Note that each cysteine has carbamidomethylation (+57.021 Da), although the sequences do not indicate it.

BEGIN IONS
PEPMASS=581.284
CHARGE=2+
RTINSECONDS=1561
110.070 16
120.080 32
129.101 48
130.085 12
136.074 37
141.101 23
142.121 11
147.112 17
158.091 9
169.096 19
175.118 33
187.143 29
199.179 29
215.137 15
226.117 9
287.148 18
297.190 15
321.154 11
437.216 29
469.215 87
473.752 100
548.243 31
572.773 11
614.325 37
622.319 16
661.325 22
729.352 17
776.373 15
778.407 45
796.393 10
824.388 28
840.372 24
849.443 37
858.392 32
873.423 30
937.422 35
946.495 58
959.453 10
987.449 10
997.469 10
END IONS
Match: FREDLYYR [0.99]
Modifications: none; Monoisotopic mass: 1160.5615 Da; Intensity explained: 33%; Bond coverage: 6 of 7; Order not fixed by the main ion series: F1-R2
Labelled peaks:
120.080 → F immonium
136.074 → Y immonium
158.091 → y1-17
175.118 → y1
287.148 → b2-17
321.154 → y2-17
548.243 → b4
572.773 → precursor-17^2+
614.325 → y4
661.325 → b5
729.352 → y5
796.393 → a6
824.388 → b6
858.392 → y6
959.453 → a7
987.449 → b7
997.469 → y7-17

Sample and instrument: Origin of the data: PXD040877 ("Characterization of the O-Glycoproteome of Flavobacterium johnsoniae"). The sample analysed here came from Flavobacterium johnsoniae UW101. The proteins had been digested by trypsin. The spectra were recorded on Orbitrap Fusion Lumos.